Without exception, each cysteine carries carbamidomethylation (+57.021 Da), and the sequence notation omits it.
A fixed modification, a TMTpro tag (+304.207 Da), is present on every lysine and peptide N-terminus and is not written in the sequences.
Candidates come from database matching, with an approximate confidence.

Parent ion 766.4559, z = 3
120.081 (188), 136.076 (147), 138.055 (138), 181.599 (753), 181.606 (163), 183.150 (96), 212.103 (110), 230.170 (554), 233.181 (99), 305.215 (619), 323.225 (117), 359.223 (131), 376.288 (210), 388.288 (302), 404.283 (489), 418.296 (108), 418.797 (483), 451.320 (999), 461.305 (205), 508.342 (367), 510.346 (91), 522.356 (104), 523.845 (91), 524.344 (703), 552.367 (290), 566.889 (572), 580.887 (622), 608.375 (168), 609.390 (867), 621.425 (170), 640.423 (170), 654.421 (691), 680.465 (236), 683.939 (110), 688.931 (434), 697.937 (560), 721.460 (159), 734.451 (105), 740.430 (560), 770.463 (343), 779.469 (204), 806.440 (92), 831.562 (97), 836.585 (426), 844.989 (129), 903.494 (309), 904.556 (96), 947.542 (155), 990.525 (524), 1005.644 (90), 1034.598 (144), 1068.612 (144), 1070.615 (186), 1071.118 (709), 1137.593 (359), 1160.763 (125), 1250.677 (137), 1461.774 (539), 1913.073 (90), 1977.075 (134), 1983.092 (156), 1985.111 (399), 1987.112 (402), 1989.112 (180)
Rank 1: VKPNIFSYMGTK
Match probability: 99%
Lower-ranked matches: n/a
Formula: C88[13C]21H176N18[15N]6O26S
Calculated monoisotopic mass: 2296.3435 Da
Mass error: +1.0 ppm
Backbone bonds with an ion: 10 of 11
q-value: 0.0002
Source protein: Pseudouridylate synthase 7 homolog (Pus7, Q91VU7)
Position in protein: 281-292
Taxon: Mus musculus
Assignments:
  451.32 y1
  609.39 y3
  524.34 b4++
  654.42 b6++
  580.89 b5++
  305.22 intact tag
  740.43 y4
  697.94 b7++
  1461.77 y10
  990.53 y6
  404.28 b1
  418.80 b2++
  688.93 b7-H2O++
  836.59 b2
  1137.59 y7
  770.46 b8-H2O++
  903.49 y5
  552.37 y2
  376.29 a1
  779.47 b8++
  120.08 imm. F
  947.54 y11++
  136.08 imm. Y
  1250.68 y8
  844.99 b9++
  1160.76 b5
  212.10 int. PN

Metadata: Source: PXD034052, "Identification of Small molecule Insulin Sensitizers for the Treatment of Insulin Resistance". Source species: Mus musculus. Sample details: multiplex: pooled TMTpro-16plex channels of mixed experimental conditions. Digestion was done with trypsin. Instrument: Orbitrap Eclipse, HCD.